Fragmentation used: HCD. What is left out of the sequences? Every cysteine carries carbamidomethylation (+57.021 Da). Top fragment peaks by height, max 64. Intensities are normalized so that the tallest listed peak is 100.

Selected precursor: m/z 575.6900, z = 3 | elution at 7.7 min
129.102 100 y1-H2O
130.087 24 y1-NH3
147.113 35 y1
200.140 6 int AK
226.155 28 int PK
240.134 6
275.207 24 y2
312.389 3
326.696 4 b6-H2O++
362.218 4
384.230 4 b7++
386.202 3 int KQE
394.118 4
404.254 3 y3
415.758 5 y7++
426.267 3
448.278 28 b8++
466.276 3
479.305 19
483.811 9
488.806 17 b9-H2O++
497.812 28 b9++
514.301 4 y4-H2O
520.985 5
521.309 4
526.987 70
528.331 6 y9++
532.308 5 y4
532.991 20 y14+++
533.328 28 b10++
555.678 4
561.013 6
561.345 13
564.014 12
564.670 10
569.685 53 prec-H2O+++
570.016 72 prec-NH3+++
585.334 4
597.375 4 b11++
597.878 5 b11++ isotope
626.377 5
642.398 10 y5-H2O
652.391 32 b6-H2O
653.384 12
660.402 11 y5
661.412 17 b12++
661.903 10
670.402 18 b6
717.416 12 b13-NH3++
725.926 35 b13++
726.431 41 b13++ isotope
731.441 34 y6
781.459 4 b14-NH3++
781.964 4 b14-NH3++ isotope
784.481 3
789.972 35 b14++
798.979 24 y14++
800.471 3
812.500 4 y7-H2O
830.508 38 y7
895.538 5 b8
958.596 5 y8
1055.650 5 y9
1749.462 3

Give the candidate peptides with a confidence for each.
KVRGQTPKVAKQEKK
Estimated confidence: high, 99%
Other possibilities: nothing close